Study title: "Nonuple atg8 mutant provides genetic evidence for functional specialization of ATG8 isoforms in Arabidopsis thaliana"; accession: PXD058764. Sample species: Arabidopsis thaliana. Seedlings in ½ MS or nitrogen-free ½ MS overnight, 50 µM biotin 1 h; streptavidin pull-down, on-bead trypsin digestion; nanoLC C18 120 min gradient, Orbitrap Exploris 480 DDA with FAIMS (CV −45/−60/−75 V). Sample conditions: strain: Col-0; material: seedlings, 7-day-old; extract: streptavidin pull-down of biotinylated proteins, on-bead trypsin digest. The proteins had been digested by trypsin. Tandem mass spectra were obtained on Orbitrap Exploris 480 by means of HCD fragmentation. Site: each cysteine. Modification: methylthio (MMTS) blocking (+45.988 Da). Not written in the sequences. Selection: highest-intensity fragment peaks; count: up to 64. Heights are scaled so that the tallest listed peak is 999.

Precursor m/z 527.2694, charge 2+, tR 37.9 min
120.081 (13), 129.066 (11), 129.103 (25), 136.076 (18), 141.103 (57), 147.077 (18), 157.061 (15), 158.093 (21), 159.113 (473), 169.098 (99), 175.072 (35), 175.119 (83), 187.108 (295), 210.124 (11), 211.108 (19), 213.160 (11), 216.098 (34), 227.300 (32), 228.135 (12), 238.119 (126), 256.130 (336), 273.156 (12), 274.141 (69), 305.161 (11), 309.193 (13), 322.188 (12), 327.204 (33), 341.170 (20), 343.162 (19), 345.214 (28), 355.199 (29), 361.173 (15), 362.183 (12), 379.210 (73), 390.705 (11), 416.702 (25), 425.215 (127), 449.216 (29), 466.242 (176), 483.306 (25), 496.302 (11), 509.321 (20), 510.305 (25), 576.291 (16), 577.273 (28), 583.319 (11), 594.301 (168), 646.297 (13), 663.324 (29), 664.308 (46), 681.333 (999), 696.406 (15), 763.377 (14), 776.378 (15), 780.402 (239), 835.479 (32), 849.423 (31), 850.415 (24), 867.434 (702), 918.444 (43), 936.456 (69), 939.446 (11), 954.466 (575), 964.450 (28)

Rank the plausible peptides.
VSSVSQSGFR
Confidence: 99%

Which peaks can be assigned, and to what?
immonium F 120.081
SS-CO internal 147.077
SS-H2O internal 157.061
y1-NH3 158.093
a2 159.113
b2-H2O 169.098
SS internal 175.072
y1 175.119
b2 187.108
SQ internal 216.098
b3-H2O 256.130
b3 274.141
y2-NH3 305.161
y2 322.188
y6^2+ 341.170
b4-H2O 355.199
SSVS internal 361.173
y3-NH3 362.183
y3 379.210
y7^2+ 390.705
y8-H2O^2+ 425.215
y4-NH3 449.216
y4 466.242
y5-H2O 576.291
y5-NH3 577.273
y5 594.301
y6-H2O 663.324
y6-NH3 664.308
y6 681.333
y7-NH3 763.377
y7 780.402
y8-H2O 849.423
y8-NH3 850.415
y8 867.434
y9-H2O 936.456
y9 954.466

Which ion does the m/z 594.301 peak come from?
mz=594.301; ion=y5; description=the last 5 residues (QSGFR), charge 1+